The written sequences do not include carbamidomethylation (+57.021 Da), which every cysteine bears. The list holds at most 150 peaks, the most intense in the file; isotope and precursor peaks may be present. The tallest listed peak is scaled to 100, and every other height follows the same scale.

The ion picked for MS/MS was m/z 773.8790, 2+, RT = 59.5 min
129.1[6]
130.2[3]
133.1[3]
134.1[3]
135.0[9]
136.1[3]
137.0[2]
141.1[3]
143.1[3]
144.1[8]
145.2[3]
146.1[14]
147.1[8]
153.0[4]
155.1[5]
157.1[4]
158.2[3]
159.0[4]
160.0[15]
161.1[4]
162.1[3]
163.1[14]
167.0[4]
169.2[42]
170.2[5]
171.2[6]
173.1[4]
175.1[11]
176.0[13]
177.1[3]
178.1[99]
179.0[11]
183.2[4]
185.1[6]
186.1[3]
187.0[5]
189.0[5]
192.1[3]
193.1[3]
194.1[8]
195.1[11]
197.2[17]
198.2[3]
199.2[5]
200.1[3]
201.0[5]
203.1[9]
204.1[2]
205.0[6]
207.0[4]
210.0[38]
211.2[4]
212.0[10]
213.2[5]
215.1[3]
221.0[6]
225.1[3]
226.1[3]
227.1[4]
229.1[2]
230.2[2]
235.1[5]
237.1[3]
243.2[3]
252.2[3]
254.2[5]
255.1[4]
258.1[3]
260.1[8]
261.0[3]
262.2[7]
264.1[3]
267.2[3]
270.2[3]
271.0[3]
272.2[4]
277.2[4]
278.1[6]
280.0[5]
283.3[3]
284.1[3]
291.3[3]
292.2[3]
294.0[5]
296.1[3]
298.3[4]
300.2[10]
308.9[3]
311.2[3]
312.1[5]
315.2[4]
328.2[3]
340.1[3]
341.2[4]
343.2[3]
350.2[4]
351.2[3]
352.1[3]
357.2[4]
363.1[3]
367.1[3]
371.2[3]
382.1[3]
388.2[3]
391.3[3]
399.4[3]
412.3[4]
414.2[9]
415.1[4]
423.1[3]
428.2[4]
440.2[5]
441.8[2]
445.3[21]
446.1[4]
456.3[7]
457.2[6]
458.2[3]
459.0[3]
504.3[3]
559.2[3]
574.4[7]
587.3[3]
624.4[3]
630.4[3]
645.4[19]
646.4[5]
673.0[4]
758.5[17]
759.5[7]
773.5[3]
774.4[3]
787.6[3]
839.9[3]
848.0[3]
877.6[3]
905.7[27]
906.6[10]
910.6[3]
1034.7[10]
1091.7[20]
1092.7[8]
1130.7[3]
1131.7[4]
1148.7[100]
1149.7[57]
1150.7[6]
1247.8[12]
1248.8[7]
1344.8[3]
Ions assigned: 1148.7: y12+; 1149.7: y12+ isotope; 905.7: y9+; 445.3: y5+; 1091.7: y11+; 645.4: y7+; 758.5: y8+; 1247.8: y13+; 175.1: a2+ or y1+; 300.2: b3+; 1034.7: y10+; 906.6: y9+ isotope; 203.1: b2+; 1092.7: y11+ isotope; 456.3: b5+; 1248.8: y13+ isotope; 574.4: y6+; 759.5: y8+ isotope; 185.1: b2-H2O+; 646.4: y7+ isotope; 446.1: y5+ isotope; 399.4: b4+; 1344.8: y14+
Peptide: SDPVGGEFLAEGGGVR
Reliability: confident
Runners-up: -
Modified residues: none | Precursor error: +0.7 ppm | Bonds covered: 10 of 15 | Peptide ends: one end was not made by the enzyme

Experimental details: The enzyme used for digestion was trypsin. Ion dissociation was performed by HCD. Fragment masses are of low resolution, good to about 0.5 m/z.